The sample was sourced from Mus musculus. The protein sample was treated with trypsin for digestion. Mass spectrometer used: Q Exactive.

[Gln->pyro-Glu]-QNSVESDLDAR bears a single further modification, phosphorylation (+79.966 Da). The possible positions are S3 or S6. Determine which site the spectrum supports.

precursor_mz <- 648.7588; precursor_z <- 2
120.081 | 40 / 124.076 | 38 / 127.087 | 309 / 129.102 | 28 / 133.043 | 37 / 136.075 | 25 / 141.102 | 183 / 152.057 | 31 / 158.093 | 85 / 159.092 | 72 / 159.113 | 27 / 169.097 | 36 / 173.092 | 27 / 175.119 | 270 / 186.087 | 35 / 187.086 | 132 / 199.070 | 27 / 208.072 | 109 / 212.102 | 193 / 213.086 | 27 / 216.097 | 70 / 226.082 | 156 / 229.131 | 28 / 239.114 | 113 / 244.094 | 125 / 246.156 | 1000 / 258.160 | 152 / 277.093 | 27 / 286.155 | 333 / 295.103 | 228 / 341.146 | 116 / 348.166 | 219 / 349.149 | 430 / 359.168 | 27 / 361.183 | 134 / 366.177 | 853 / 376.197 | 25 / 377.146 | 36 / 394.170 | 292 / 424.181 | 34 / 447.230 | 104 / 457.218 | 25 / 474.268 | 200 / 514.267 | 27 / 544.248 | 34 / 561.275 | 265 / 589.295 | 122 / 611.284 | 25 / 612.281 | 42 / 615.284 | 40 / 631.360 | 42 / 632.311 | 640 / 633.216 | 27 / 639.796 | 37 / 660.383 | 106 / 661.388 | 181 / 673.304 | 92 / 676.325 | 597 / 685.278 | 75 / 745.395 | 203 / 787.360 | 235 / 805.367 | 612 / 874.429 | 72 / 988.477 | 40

Ion evidence (y6 at 676.325 and y7 at 805.367) fits S3, not S6. Site: S3. Peptide: [Gln->pyro-Glu]-QNS[Phospho]VESDLDAR.

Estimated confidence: almost certain
Explained peaks:
- 175.119: y1
- 246.156: y2
- 361.183: y3
- 474.268: y4
- 589.295: y5
- 676.325: y6
- 805.367: y7
- 226.082: b2
- 158.093: y1-NH3
- 229.131: y2-NH3
- 787.360: y7-H2O
- 208.072: b2-H2O
- 295.103: b3-H3PO4
- 394.170: b4-H3PO4